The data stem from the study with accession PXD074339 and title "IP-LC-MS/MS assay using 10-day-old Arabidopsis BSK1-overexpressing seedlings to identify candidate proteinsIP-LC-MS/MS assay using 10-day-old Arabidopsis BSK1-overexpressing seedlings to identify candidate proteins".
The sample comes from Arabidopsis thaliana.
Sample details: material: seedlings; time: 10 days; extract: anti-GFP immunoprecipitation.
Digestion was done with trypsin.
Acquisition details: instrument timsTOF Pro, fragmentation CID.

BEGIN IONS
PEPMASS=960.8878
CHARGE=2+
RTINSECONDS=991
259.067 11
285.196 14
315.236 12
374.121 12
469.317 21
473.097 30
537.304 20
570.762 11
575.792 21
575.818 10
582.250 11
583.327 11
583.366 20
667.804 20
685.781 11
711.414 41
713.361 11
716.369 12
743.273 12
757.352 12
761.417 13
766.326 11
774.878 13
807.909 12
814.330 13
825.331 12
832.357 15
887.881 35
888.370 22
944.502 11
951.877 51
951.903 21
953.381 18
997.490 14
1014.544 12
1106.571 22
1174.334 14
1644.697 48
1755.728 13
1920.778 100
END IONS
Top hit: [Carbamidomethyl]-VKALNGAGGDDDDEDDEE, doubtful; alternatively VK[Carbamidomethyl]ALNGAGGDDDDEDDEE, doubtful
These differ only in where the modification sits.
Assigned peaks, assuming the first:
b2	285.196
y3-H2O	374.121
b4	469.317
b5	583.366
b7	711.414
b16-NH3^2	814.330
precursor-H2O^2	951.877
b17-H2O	1755.728